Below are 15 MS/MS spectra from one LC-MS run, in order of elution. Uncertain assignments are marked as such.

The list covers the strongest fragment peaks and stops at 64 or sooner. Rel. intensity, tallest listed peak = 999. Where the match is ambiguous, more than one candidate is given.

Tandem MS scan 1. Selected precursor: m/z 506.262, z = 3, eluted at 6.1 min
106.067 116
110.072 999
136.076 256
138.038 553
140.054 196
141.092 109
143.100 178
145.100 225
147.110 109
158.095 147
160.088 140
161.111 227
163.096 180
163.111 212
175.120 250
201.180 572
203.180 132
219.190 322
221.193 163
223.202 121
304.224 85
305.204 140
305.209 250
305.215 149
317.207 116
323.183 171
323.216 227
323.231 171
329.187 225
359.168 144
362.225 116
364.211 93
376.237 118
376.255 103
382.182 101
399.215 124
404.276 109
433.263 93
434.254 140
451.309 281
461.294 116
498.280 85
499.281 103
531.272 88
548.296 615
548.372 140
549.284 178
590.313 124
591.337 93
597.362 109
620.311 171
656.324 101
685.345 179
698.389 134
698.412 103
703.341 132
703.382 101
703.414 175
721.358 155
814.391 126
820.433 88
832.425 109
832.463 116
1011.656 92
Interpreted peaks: y1+ +R at 175.120, y6+ at 703.414, y7+ +E at 832.463, b1+ +[+304.2054]-Q at 433.263, b2+ +D at 548.296, b3+ +H at 685.345, b4+ +E at 814.391, y1-NH3+ at 158.095, y3-NH3+ at 359.168, b2-NH3+ at 531.272, imm. H at 110.072, tag ion at 305.209
Best hit: [+304.2054]-QDHELTLNSR
Est. probability: 60%

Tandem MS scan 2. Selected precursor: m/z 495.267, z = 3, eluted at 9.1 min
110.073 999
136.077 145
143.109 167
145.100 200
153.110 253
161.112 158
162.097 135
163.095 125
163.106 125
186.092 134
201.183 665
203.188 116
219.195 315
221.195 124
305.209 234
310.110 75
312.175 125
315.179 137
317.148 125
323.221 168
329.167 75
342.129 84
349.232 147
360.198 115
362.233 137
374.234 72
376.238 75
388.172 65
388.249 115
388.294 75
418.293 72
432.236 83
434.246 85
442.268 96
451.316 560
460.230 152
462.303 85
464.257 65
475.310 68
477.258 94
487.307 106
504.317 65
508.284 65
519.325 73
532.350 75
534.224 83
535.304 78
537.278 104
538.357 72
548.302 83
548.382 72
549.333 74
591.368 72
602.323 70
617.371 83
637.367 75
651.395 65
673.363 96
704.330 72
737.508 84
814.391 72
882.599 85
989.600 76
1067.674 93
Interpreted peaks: no ion series assigned
Best hit: none found

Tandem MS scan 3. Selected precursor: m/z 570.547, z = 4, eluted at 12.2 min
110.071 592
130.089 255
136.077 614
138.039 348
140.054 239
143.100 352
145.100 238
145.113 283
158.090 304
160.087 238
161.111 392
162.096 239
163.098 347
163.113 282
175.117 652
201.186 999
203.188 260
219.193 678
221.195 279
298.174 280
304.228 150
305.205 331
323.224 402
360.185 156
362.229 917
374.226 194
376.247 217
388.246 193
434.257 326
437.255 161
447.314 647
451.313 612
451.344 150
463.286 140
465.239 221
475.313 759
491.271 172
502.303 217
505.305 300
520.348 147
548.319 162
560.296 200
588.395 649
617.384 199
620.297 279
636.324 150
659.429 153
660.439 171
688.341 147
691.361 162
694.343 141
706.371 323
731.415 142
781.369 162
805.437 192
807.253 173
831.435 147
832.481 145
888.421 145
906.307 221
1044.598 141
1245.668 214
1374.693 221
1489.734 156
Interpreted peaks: no ion series assigned
Best hit: no peptide assigned

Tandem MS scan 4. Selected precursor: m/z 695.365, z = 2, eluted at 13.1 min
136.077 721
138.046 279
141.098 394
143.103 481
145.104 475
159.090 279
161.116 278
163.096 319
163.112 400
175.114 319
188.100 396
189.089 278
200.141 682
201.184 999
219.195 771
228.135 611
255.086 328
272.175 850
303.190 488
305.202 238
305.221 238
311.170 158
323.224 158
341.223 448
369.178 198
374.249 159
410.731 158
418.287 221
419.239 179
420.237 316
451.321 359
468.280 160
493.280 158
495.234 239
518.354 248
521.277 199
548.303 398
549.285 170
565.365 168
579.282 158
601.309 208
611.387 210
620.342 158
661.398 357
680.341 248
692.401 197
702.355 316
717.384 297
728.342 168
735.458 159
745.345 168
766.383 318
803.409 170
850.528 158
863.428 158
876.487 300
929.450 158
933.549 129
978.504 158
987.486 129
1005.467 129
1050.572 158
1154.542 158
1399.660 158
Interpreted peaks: no ion series assigned
Best hit: no peptide assigned

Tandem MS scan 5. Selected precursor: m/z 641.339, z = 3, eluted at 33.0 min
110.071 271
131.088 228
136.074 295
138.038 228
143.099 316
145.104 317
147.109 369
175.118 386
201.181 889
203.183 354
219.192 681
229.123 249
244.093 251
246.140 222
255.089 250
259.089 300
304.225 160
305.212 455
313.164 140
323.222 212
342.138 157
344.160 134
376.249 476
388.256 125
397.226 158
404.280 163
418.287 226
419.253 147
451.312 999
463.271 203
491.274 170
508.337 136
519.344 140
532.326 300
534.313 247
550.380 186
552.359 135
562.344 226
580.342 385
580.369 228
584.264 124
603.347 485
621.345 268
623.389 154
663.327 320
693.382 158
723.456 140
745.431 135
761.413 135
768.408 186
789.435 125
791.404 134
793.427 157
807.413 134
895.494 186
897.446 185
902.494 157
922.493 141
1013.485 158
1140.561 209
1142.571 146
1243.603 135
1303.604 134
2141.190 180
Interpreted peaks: no ion series assigned
Best hit: no reliable match

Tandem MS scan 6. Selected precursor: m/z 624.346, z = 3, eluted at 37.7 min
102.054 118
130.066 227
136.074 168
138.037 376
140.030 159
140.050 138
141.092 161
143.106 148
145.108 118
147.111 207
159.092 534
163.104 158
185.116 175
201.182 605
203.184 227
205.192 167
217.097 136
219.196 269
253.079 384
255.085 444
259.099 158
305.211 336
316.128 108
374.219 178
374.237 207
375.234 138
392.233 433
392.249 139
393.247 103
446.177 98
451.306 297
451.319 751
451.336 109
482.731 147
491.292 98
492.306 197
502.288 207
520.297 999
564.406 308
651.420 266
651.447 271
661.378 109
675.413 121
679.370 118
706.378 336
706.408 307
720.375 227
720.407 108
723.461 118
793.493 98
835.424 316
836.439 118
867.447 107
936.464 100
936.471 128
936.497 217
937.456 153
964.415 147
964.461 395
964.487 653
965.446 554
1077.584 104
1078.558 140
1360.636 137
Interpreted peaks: y1+ +K[+304.2054] at 451.319, y2+ +L at 564.406, b5+ at 835.424, b6+ +E at 964.461, a6+ at 936.464, imm. E at 102.054, tag ion at 305.211
Best hit: [+304.2054]-NVDDSELVMLK[+304.2054]
Est. probability: 45%

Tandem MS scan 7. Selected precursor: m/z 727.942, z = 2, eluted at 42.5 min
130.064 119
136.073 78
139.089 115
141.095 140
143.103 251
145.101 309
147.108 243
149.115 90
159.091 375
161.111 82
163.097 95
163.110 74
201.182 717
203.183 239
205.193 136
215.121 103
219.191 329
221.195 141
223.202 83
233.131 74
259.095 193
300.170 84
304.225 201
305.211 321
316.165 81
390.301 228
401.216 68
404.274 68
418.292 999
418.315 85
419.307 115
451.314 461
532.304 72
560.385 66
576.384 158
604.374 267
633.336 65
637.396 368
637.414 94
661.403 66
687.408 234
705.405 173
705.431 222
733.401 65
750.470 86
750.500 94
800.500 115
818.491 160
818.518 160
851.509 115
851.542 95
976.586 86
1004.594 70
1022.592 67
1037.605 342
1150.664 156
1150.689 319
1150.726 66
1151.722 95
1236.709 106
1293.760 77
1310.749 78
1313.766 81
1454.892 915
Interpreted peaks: no ion series assigned
Best hit: not identified

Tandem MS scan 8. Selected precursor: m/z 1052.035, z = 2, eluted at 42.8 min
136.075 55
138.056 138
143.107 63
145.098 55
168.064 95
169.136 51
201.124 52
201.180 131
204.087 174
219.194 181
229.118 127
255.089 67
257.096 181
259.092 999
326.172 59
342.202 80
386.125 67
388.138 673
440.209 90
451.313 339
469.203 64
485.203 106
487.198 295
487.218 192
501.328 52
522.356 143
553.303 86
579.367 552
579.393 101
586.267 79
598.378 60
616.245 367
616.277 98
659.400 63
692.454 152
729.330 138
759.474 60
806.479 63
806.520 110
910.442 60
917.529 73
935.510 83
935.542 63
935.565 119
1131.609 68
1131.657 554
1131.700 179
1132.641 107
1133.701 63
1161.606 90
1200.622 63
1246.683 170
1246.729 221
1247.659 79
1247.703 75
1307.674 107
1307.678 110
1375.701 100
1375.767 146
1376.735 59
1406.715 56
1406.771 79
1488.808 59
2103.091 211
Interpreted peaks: no ion series assigned
Best hit: no peptide assigned

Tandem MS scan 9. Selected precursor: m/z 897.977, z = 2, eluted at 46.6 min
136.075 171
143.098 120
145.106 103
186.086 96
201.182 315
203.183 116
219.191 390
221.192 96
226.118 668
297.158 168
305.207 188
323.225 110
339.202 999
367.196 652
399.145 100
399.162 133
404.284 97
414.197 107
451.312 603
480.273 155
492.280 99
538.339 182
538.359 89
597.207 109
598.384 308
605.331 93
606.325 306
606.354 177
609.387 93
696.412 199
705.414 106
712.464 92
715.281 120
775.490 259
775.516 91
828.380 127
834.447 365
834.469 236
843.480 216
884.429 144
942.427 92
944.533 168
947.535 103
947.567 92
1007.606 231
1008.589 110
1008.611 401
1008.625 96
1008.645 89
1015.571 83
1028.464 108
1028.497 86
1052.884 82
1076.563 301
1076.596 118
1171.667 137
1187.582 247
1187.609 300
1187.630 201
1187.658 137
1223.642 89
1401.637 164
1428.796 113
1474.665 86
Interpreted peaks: no ion series assigned
Best hit: none found

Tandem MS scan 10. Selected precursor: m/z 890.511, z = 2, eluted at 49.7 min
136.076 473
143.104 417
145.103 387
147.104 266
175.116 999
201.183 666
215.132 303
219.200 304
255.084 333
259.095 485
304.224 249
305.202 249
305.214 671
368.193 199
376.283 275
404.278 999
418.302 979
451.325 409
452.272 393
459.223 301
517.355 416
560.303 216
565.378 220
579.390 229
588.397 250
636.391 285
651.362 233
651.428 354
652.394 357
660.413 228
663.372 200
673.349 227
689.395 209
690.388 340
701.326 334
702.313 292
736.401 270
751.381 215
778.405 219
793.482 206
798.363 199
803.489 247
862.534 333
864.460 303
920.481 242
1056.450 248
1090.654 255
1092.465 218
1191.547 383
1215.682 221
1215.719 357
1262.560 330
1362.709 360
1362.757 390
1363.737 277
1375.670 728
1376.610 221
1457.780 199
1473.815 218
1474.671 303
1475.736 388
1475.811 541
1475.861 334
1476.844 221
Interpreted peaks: no ion series assigned
Best hit: unidentified

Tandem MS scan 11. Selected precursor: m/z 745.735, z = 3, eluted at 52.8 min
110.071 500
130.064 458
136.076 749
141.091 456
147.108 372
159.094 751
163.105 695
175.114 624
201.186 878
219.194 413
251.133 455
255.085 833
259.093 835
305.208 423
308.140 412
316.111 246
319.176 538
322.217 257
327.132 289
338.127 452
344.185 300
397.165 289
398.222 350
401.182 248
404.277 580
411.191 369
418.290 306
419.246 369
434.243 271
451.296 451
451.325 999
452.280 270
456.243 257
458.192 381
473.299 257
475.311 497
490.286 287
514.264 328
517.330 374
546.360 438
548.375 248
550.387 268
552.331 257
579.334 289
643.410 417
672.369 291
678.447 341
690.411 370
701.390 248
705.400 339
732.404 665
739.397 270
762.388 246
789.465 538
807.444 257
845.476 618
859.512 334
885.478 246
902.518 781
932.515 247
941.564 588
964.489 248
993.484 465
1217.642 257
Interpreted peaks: y1+ +R at 175.114, y5+ at 579.334, y7+ +EV at 807.444, y9+ +GE at 993.484, b1+ +[+304.2054]-V at 404.277, b2+ +A at 475.311, b4+ +QE at 732.404, b6+ +LG at 902.518, b6-NH3+ at 885.478, imm. Y at 136.076, tag ion at 305.208
Best hit: [+304.2054]-VAQELGVQLGEEVGYAIR
Est. probability: 55%

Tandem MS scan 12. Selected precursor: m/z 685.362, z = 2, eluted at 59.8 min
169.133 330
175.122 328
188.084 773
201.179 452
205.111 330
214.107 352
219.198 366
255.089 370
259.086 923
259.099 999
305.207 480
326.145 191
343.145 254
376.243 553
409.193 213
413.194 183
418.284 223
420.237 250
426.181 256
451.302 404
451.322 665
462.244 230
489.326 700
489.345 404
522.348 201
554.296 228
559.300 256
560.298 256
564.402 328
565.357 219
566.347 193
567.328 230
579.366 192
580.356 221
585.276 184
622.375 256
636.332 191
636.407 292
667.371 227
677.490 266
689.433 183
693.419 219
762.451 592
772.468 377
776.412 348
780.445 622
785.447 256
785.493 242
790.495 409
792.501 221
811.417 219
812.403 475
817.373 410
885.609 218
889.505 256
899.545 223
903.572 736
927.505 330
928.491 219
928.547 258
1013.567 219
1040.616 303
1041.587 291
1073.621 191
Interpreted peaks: no ion series assigned
Best hit: unidentified

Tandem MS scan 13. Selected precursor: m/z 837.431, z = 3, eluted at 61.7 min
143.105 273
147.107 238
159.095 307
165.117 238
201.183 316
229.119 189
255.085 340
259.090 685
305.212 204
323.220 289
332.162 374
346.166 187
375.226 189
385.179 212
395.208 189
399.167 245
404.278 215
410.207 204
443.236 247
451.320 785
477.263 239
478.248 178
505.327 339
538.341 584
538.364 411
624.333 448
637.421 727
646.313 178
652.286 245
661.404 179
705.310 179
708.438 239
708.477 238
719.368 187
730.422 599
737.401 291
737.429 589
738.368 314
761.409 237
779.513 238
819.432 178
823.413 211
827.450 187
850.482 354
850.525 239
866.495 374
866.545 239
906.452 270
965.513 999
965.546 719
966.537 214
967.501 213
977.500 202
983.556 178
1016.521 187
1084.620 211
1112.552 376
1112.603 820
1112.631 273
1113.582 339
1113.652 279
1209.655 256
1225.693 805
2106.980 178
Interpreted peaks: no ion series assigned
Best hit: not identified

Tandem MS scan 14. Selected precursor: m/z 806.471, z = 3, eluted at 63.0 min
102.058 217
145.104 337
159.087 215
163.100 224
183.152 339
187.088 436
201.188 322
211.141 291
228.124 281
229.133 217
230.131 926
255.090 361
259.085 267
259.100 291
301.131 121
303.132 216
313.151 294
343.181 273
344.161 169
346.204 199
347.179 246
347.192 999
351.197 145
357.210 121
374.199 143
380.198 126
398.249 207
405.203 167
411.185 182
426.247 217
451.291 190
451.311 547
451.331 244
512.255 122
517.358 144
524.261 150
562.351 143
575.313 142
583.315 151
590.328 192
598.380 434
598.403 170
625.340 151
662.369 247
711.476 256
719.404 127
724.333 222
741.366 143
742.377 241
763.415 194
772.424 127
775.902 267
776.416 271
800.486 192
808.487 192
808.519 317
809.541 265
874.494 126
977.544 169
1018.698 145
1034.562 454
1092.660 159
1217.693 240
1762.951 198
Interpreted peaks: no ion series assigned
Best hit: none found

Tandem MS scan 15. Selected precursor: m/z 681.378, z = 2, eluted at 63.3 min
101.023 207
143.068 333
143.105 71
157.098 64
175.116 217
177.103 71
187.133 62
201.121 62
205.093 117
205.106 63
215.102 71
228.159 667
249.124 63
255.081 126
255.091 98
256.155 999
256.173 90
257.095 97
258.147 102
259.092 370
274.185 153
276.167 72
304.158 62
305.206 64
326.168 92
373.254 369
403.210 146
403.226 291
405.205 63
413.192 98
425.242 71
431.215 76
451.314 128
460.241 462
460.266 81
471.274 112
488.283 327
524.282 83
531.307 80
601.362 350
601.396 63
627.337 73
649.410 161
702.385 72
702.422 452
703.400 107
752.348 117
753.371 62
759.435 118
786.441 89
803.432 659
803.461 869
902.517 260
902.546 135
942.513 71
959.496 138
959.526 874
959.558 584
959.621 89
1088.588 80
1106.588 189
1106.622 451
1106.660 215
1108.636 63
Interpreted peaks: no ion series assigned
Best hit: no peptide assigned

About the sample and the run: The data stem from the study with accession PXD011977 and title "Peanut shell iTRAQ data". The origin of the sample is Arachis hypogaea. Recorded for this sample: run type: fraction series; material: shell; extract: high-pH reversed-phase peptide fraction; itraq channels: mixed treatment conditions. For digestion, trypsin was used. Source instrument: TripleTOF 5600.